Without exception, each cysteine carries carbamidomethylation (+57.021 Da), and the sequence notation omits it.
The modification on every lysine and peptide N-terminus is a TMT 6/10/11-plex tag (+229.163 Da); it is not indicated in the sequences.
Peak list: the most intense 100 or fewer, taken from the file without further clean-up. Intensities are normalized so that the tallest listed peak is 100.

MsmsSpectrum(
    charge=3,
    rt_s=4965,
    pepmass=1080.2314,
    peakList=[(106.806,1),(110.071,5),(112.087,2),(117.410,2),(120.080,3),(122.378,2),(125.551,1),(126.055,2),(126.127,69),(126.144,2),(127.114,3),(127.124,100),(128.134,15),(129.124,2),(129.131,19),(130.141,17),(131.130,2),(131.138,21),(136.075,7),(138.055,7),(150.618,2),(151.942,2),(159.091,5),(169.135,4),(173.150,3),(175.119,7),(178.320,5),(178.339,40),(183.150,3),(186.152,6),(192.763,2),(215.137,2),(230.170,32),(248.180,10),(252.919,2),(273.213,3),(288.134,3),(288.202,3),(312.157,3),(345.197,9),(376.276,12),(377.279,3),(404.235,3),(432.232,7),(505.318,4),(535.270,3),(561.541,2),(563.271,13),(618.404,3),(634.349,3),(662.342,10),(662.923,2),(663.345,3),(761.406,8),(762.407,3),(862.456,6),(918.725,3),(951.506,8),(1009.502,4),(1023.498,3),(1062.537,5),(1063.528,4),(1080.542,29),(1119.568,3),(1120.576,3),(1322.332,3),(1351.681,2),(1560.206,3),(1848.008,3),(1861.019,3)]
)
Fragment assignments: y(1) at 376.276 | y(2) at 505.318 | y(3) at 618.404 | b(1) at 345.197 | b(2) at 432.232 | b(3) at 563.271 | b(4) at 662.342 | b(5) at 761.406 | b(6) at 862.456 | b(8) at 1119.568 | b(17)^2 at 1023.498 | a(2) at 404.235 | a(3) at 535.270 | int. PVD at 312.157 | imm. R-NH3 at 112.087 | imm. Y at 136.075 | imm. W at 159.091 | tag ion at 230.170 | tag reporter at 126.127 | tag reporter at 127.124 | tag reporter at 128.134 | tag reporter at 129.131 | tag reporter at 130.141 | tag reporter at 131.138 | y(1) isotope at 377.279 | b(4) isotope at 663.345 | b(5) isotope at 762.407 | b(8) isotope at 1120.576
First choice: DSMVVTWARPVDDGGTEIEGYILEK (0.90)
Modifications: only the fixed ones
Elemental formula: C138[13C]8H230N32[15N]2O46S
Precursor mass error: +2.8 ppm
Backbone bonds with an ion: 11 of 24
Source protein: Titin (TTN, Q8WZ42)
Position in protein: 25843-25867

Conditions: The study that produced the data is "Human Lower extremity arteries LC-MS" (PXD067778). Biological source: Homo sapiens. The study screens proteins in lower extremity arteries from patients with type 2 diabetes and from non-diabetic controls to find therapeutic targets for diabetic vascular complications. Three diabetic and three control artery samples, obtained at amputation, were labelled with a 6-plex TMT and measured together in repeated injections. Digestion protease: trypsin. Measured on TripleTOF 5600 (HCD).